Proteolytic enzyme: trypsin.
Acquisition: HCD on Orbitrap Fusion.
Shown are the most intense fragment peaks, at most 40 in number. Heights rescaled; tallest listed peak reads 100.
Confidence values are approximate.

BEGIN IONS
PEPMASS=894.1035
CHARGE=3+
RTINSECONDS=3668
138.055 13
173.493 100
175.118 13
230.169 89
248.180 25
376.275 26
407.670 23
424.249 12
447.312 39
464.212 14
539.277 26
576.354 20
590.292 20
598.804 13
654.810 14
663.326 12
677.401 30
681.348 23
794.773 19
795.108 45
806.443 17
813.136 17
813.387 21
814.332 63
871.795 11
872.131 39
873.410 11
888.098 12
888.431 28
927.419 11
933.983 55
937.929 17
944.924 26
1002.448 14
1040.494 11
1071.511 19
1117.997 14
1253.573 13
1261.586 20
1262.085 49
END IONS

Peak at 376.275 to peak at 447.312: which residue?
The difference is 71.037, which corresponds to alanine (A), residue mass 71.037.

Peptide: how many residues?
Its length is 17 residues.

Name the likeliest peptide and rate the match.
[TMT6plex]-H[Carbamidomethyl]DC[Carbamidomethyl]DLLREQYEEETEAK[TMT6plex] (90%)

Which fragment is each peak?
376.275 (y1+), 447.312 (y2+), 576.354 (y3+), 677.401 (y4+), 806.443 (y5+), 933.983 (y13++), 1071.511 (y15++), 424.249 (b1+), 539.277 (b2+), 814.332 (b4+), 407.670 (b4++), 927.419 (b5+), 464.212 (b5++), 1040.494 (b6+), 598.804 (b7++), 663.326 (b8++), 873.410 (b11++), 937.929 (b12++), 1002.448 (b13++), 590.292 (b7-NH3++), 654.810 (b8-NH3++), 888.098 (precursor-H2O+++), 888.431 (precursor-NH3+++), 230.169 (cleaved tag)

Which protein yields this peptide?
Myosin-7 (MYH7, P79293), residues 1338 to 1354; it is shared, with other genes numbering 22.

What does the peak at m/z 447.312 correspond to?
The peak at m/z 447.312 belongs to y2+, i.e. the last 2 residues (AK), charge 1+.